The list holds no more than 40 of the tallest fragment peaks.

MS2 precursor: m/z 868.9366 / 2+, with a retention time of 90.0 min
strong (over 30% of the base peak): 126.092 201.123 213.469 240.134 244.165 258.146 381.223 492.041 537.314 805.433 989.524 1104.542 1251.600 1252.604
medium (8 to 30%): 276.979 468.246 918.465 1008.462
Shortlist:
1. DLSK[Acetyl]FDASFFGVHPK (0.95)
Chemical formula: C82H117N19O23 | Monoisotopic mass: 1735.8570 Da | Intensity explained: 77% | Bonds covered: 6 of 14 | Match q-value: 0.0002 | Source protein: Fatty acid synthase (Fasn, P19096) | Residues: 56-70 | Taxon: Mus musculus
Identified fragments:
  244.165 y2
  381.223 y3
  537.314 y5
  989.524 y9
  1104.542 y10
  1251.600 y11
  468.246 b4-H2O
  201.123 a2
  240.134 internal SK[Acetyl]-H2O
  258.146 internal SK[Acetyl]
  126.092 Imm-K(ac)-NH3
  1252.604 y11 13C

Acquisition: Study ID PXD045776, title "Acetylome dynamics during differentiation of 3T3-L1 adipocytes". The biological material was derived from Mus musculus. The sample: strain: 3T3-L1; material: differentiating adipocyte cells; extract: acetyl-lysine peptide immunoaffinity enrichment. The protease used was trypsin. Tandem mass spectra were obtained on Q Exactive HF.